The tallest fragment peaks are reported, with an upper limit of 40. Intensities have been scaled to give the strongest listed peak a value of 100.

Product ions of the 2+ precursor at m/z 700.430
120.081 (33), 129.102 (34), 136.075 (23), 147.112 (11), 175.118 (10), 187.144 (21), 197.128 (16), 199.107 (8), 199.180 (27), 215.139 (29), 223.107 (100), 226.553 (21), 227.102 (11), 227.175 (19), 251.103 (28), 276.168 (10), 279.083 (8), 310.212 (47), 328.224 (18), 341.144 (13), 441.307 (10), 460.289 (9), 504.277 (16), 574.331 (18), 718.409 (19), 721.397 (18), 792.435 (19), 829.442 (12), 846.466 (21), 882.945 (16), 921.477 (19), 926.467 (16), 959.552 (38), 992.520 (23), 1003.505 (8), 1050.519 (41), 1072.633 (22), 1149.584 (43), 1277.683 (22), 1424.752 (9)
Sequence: LTIIIQTLTQQK (confidence 99%)
Formula: C63H114N16O19; Intensity explained: 35%; Bond coverage: 7 of 11; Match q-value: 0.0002; Species: Fervidobacterium pennivorans; Measured neutral mass: 1398.845 Da
Fragment annotation:
- 129.102: y1-18
- 147.112: y1
- 187.144: a2
- 197.128: b2-18
- 215.139: b2
- 310.212: b3-18
- 328.224: b3
- 441.307: b4
- 504.277: y4
- 718.409: y6
- 829.442: y7-17
- 846.466: y7
- 959.552: y8
- 1072.633: y9
Looks chimeric with: SYSPENFKVEEAFNAITR, 3+, precursor 701.34. Ions: y1 175.118, b2 251.103, y2 276.168, y4 460.289, y5 574.331, y6 721.397, y7 792.435, y8 921.477, y9 1050.519, y10 1149.584, y11 1277.683, y12 1424.752

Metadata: Material from Fervidobacterium pennivorans DSM 9078 was analysed. Sample conditions: strain: DSM 9078; genome: CP003260. Cleaved with trypsin. The peptides were measured on Orbitrap Exploris 480.